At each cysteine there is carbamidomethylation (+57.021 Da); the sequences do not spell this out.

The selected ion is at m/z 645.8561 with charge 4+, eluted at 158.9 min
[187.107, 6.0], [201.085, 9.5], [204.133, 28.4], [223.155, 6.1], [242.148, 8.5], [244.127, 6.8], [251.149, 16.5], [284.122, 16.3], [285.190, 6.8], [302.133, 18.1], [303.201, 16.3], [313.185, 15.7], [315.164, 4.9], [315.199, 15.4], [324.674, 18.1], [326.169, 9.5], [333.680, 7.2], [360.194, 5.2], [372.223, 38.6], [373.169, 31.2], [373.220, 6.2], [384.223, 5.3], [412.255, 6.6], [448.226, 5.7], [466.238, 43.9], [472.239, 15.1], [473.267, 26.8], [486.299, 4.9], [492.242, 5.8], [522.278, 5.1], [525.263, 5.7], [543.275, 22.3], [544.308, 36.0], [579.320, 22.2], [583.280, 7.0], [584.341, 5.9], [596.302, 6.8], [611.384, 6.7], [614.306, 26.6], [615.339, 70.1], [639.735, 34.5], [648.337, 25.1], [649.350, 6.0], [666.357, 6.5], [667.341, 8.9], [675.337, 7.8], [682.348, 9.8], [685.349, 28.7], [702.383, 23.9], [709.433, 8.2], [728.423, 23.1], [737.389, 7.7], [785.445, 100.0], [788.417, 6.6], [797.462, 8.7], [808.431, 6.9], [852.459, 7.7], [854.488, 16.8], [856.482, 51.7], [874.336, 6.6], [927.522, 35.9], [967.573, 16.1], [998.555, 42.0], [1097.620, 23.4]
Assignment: ATEAVAAAVGTGAATAAVVAAAGIAATGPAK (confident, 99%)
Modifications: none; Chemical formula: C111H190N32O38; Calculated mass: 2579.3919 Da; Error: +1.3 ppm; Explained intensity: 61%; Bond coverage: 17 of 30; Observed mass: 2579.395 Da; Residues the ladder does not order: A1-E3, V9-V18, P29-K31
Fragment ions:
785.445: y9
615.339: y7
856.482: y10
998.555: y12
372.223: y4
544.308: y6
927.522: y11
373.169: b4
685.349: b8
473.267: y5
614.306: b7
1097.620: y13
728.423: y8
543.275: b6
302.133: b3
284.122: b3-H2O
313.185: int AVAA
315.199: y3
472.239: b5
201.085: int EA
667.341: b8-H2O
242.148: int AVA
244.127: int AAT
596.302: b7-H2O
525.263: b6-H2O
384.223: y9-H2O++
315.164: int VGTG

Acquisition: Organisms in this study: Macaca mulatta and Rattus norvegicus. Conditions of this sample: material: dorsolateral prefrontal cortex; time: 28.6 years of age; age group: aged; extract: heat-stable fraction, total lysate (unenriched). Proteolytic enzyme: trypsin. The instrument used was Q Exactive.